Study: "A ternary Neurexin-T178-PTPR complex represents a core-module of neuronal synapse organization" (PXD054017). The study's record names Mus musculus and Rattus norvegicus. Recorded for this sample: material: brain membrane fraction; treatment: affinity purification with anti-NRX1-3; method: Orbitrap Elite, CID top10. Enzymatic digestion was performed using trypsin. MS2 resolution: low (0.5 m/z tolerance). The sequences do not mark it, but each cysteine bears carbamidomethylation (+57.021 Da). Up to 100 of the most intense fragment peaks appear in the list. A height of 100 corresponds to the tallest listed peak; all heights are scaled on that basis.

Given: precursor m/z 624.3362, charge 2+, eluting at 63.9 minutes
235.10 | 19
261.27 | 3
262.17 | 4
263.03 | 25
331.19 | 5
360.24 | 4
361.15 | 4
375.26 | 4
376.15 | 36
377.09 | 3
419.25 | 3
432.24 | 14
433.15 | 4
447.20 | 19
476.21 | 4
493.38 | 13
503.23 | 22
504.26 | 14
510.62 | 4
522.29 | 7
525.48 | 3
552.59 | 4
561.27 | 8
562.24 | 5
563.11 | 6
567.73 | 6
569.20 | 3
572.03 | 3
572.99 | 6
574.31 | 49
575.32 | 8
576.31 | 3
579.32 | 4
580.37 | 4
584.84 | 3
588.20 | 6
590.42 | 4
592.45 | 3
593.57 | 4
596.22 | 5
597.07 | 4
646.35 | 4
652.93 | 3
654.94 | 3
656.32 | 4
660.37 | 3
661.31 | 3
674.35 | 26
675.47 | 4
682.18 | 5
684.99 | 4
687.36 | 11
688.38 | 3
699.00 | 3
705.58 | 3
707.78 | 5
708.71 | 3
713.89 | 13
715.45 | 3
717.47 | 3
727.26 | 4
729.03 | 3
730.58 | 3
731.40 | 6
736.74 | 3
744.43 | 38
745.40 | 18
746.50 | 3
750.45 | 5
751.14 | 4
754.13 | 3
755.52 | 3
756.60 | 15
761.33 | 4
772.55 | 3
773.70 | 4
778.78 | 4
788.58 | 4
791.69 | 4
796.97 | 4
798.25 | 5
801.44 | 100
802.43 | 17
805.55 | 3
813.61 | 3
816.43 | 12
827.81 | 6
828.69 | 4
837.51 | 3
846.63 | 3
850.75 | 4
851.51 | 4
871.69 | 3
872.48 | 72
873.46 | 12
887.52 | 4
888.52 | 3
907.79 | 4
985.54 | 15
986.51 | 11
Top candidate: DFLAGGIAAAVS[Formyl]K - 90%
Modified residues: formylation on S12
Elemental formula: C56H90N14O18
Monoisotopic mass: 1246.6558 Da
Precursor error: +1.7 ppm
Intensity explained: 68%
Backbone bonds with an ion: 10 of 12
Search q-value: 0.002
Order not shown by the fragments: D1-F2, S12-K13
Fragment ions: a2 235.10; y2 262.17; b2 263.03; y3 361.15; b3 376.15; b3 13C 377.09; a4 419.25; y4 432.24; y4 13C 433.15; b4 447.20; a5 476.21; y11(2+) 493.38; y5 503.23; b5 504.26; b6 561.27; y6 574.31; y6 13C 575.32; b7-H2O 656.32; b7 674.35; b7 13C 675.47; y7 687.36; y7 13C 688.38; y8 744.43; b8 745.40; b8 13C 746.50; y9 801.44; y9 13C 802.43; b9 816.43; y10 872.48; y10 13C 873.46; b10 887.52; b10 13C 888.52; y11 985.54